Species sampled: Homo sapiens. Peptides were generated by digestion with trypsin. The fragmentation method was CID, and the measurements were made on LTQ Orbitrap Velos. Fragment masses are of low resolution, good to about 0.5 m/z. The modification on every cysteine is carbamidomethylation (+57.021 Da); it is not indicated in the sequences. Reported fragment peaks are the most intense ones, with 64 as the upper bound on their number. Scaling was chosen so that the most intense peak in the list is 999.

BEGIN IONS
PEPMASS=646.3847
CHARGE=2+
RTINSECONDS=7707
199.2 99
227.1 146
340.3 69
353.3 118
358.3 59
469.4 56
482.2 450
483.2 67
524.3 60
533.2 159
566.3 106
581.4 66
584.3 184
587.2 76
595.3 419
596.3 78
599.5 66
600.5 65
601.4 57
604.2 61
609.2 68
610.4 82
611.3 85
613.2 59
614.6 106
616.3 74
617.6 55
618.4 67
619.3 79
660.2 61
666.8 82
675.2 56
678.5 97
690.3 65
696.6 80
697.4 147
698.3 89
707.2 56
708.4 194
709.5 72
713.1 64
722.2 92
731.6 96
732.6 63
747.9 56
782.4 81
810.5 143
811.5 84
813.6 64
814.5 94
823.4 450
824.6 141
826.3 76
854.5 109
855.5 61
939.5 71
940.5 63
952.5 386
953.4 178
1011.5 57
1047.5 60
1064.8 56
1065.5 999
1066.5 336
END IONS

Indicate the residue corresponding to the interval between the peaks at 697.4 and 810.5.
Delta = 113.1; match: leucine or isoleucine (L/I) (residue mass 113.1).

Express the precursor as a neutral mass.
M = (m/z − 1.00728) × 2 = 1290.755 Da.

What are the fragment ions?
353.3 → y3 +ATR[+6.0201]
482.2 → y4 +E
595.3 → y5 +L
708.4 → y6 +L
823.4 → y7 +D
952.5 → y8 +E
1065.5 → y9 +I
533.2 → y9^2
227.1 → b2 +II
340.3 → b3 +I
584.3 → b5 +ED
697.4 → b6 +L
810.5 → b7 +L
939.5 → b8 +E
1047.5 → y9-H2O
566.3 → b5-H2O
199.2 → a2
483.2 → y4 M+1
596.3 → y5 M+1
709.5 → y6 M+1
811.5 → b7 M+1
824.6 → y7 M+1
953.4 → y8 M+1
1066.5 → y9 M+1

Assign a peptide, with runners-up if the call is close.
IIIEDLLEATR[+6.0201]
Match confidence: 99%
Close rivals: none in contention

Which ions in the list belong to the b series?
b2, b3, b5, b6, b7 and b8.